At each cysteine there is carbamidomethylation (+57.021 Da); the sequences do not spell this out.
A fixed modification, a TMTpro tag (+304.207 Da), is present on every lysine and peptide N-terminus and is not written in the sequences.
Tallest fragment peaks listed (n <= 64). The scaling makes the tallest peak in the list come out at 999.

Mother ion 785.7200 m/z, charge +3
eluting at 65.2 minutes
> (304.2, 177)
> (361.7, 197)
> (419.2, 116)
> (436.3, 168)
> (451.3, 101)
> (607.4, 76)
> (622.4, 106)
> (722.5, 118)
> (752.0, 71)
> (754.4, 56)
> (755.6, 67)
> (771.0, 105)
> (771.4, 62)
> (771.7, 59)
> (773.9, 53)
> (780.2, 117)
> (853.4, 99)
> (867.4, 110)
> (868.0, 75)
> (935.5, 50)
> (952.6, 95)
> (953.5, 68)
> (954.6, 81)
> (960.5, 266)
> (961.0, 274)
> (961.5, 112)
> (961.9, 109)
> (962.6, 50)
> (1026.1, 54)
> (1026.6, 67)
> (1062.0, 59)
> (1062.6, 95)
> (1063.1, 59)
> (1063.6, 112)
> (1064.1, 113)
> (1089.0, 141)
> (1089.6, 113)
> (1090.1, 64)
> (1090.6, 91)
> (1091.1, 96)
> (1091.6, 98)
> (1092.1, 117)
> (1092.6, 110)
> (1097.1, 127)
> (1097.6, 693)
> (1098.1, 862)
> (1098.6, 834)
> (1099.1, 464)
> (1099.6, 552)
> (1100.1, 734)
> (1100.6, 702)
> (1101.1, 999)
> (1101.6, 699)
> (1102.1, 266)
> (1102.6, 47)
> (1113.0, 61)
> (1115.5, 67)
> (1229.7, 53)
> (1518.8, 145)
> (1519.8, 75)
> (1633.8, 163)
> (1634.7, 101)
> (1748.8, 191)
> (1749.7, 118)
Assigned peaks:
451.3  y1 +K
607.4  y2 +R
722.5  y3 +D
361.7  y3²⁺
419.2  y4²⁺ +D
952.6  y5 +D
1115.5  y6 +Y
1229.7  y7 +N
752.0  y10²⁺ +TTA
867.4  y12²⁺ +CA
960.5  y13²⁺ +W
436.3  b1 +M
622.4  b2 +W
853.4  b4 +CA
954.6  b5 +T
1518.8  b10
1633.8  b11 +D
1748.8  b12 +D
935.5  y5-NH3
1097.6  y6-H2O
754.4  a3
1098.6  y6-NH3 or a7
953.5  y5 iso1
1519.8  b10 iso1
1634.7  b11 iso1
1749.7  b12 iso1
Candidate sequences:
#1 MWCATTANYDDDRK - very high
Modifications: only the fixed ones | Molecular formula: C88[13C]14H157N23[15N]4O32S2 | Calculated monoisotopic mass: 2354.1280 Da | Bonds covered: 11 of 13 | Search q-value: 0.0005 | Residues the ladder does not order: C3-A4, T6-A7

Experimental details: Material from Macaca mulatta was analysed. Proteins were proteolysed with trypsin. Note that the instrument was Orbitrap Fusion. MS2 resolution: low (0.5 m/z tolerance).